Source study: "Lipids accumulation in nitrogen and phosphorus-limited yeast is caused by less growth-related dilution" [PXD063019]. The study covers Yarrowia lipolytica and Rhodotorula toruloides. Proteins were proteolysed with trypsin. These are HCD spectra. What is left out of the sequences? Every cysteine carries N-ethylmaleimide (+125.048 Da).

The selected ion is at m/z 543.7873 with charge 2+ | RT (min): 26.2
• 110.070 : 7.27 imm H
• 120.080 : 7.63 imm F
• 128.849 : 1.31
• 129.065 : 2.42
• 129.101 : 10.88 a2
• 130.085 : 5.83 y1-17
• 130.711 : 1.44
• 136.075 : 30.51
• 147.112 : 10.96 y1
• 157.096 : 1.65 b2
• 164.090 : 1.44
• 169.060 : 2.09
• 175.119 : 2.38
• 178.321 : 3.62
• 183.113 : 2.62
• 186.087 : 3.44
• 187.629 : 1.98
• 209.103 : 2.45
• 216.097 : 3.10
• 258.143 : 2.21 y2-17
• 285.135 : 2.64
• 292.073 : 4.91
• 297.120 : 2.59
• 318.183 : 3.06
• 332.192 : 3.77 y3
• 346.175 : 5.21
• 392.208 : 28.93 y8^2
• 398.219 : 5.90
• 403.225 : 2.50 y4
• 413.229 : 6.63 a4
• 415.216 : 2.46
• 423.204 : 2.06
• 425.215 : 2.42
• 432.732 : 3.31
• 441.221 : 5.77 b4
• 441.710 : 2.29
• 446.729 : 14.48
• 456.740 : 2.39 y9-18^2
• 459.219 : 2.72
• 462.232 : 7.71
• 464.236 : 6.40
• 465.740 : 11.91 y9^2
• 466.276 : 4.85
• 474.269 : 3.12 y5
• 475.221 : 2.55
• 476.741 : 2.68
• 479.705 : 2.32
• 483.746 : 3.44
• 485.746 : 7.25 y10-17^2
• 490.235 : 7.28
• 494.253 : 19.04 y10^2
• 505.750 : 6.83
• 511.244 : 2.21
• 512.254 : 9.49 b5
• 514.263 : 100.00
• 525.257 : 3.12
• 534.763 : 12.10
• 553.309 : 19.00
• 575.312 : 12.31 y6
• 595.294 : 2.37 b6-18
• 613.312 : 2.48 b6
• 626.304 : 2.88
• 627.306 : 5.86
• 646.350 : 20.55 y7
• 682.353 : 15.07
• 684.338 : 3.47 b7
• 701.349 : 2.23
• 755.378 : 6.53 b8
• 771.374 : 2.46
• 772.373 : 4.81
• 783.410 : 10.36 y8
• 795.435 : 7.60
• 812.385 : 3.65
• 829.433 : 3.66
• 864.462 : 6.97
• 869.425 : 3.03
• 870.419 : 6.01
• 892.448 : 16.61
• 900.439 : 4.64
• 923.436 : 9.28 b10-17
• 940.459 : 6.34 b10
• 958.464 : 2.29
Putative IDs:
* VGFHATAAGQK: high
PTMs: none
Elemental formula: C48H75N15O14
Calculated monoisotopic mass: 1085.5618 Da
Cleavages seen: 9 of 10
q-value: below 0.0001
Peptide ends: one end was not made by the enzyme
Order not fixed by the main ion series: G9-Q10